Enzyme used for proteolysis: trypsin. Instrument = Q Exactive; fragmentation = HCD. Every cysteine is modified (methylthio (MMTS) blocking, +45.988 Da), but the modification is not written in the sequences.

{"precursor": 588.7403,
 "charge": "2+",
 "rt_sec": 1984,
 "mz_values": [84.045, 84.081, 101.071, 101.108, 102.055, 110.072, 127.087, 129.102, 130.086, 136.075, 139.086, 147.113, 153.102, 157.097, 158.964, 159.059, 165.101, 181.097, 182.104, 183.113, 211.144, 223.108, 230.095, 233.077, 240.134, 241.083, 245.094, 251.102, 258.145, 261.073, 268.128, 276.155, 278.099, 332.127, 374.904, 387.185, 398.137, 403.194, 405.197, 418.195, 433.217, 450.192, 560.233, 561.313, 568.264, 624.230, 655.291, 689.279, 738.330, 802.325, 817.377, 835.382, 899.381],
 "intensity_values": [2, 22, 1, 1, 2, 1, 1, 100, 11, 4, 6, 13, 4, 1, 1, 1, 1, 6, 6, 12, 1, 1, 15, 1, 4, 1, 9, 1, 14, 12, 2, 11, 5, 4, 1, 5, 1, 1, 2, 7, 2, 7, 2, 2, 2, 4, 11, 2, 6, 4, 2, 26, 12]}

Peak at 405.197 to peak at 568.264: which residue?
Peak-to-peak difference 163.067; matches tyrosine (Y), residue mass 163.063.

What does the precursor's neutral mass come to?
1175.466 Da, calculated as (m/z − 1.00728) × 2.

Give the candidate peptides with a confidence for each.
CKPM[Oxidation]SYEEK
Posterior probability: 0.99
Also possible: nothing close

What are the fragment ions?
y1: 147.113
y2: 276.155
y3: 405.197
y4: 568.264
y5: 655.291
y6: 802.325
y7: 899.381
y7++: 450.192
b2: 278.099
y1-H2O: 129.102
y1-NH3: 130.086
y2-H2O: 258.145
y3-H2O: 387.185
y6-CH4SO: 738.330
y7-CH4SO: 835.382
y7-CH4SO++: 418.195
b2-NH3: 261.073
int. PM[Oxidation]S: 332.127
int. M[Oxidation]SY: 398.137
int. PM[Oxidation]SYE: 624.230
immonium E-H2O: 84.045
immonium K-NH3: 84.081
immonium K: 101.108
immonium E: 102.055
immonium Y: 136.075

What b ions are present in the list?
b2.

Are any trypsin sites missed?
No site was missed.